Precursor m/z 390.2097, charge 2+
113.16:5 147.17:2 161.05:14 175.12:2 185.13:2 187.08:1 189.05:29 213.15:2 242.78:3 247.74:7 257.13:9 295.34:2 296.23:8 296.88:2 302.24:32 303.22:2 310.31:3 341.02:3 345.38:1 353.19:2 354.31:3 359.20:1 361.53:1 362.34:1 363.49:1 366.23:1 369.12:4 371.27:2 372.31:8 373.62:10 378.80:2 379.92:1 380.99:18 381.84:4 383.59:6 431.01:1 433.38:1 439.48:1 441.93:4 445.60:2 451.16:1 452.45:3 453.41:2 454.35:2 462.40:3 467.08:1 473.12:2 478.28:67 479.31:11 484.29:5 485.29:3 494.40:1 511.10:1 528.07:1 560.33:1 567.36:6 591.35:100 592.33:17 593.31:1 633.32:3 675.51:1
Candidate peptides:
1) GMLPAYK (firm)
Precursor error: +0.1 ppm; Matched intensity: 65%; Precursor neutral mass: 778.405 Da; Order taken from the database: G1-M2, P4-A5
Peak identities:
  310.31 y2
  478.28 y4
  591.35 y5
  296.23 y5 2+
  189.05 b2
  302.24 b3
  633.32 b6
  161.05 a2
  479.31 y4 iso1
  592.33 y5 iso1

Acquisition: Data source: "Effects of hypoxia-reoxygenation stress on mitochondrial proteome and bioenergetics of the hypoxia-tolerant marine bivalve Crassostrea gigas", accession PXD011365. The sample was obtained from Magallana gigas. Recorded for this sample: material: gill mitochondria; extract: phosphoprotein-enriched mitochondrial proteins. Cleaved with trypsin. Fragment m/z values are accurate only to about 0.5.